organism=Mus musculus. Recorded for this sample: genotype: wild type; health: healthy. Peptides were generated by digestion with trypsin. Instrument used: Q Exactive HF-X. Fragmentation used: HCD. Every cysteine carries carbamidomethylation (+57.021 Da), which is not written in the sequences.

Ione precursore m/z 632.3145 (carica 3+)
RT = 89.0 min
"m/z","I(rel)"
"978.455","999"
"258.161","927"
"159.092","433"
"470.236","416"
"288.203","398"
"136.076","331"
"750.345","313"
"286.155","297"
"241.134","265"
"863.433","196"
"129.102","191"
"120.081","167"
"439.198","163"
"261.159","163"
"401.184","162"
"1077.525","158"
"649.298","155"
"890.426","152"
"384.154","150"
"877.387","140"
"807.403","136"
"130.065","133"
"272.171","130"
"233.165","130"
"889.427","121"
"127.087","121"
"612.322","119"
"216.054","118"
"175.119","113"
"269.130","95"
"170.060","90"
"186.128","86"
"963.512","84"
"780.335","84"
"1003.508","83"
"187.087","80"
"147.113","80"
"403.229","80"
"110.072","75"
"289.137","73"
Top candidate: (+43.01)-YKSYSPYDMLESIKK 0.25 / YK(+43.01)SYSPYDMLESIKK 0.10
Too few site-determining ions to place the modification firmly.
Precursor neutral mass: 1893.922 Da
Ion assignments, assuming the first: 129.102 y1-H2O, 136.076 Imm-Y, 147.113 y1, 612.322 y10 2+, 963.512 y8